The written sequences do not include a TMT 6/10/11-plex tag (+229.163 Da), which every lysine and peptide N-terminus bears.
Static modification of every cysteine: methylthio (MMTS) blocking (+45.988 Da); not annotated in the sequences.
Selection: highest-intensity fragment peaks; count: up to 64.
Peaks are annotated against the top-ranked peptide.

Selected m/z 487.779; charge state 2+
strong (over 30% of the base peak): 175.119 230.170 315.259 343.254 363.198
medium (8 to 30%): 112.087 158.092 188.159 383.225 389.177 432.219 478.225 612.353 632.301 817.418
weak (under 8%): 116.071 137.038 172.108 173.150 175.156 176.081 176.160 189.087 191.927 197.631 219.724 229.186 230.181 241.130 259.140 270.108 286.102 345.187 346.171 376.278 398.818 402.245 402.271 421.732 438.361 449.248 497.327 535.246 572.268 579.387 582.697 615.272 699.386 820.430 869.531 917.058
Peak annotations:
175.119,y_1
363.198,y_3
478.225,y_4
535.246,y_5
632.301,y_6
343.254,b_1
497.327,b_3
612.353,b_4
699.386,b_5
158.092,y_1-17
259.140,y_2-17
345.187,y_3-18
346.171,y_3-17
615.272,y_6-17
315.259,a_1
189.087,ST internal
270.108,PGN(+0.98) internal
112.087,immonium R-17
230.170,tag ion
Candidates, best first: {"LPGN(+0.98)STR": "99%"}
PTMs: deamidation on N4 | Molecular formula: C38[13C]4H72N11[15N]O14 | Calculated mass: 973.5395 Da | Explained intensity: 73% | Backbone bonds with an ion: 6 of 6 | Species: Oryctolagus cuniculus | Precursor neutral mass: 973.543 Da | Residues the ladder does not order: none

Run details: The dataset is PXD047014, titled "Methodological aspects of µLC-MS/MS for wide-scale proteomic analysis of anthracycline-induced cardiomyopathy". This sample is of Oryctolagus cuniculus origin. Recorded for this sample: strain: New Zealand White; material: left ventricular myocardium; tmt channels: daunorubicin-treated and saline control, 3 animals each. The sample was digested using trypsin. Fragmentation was carried out by HCD, with Q Exactive as the instrument.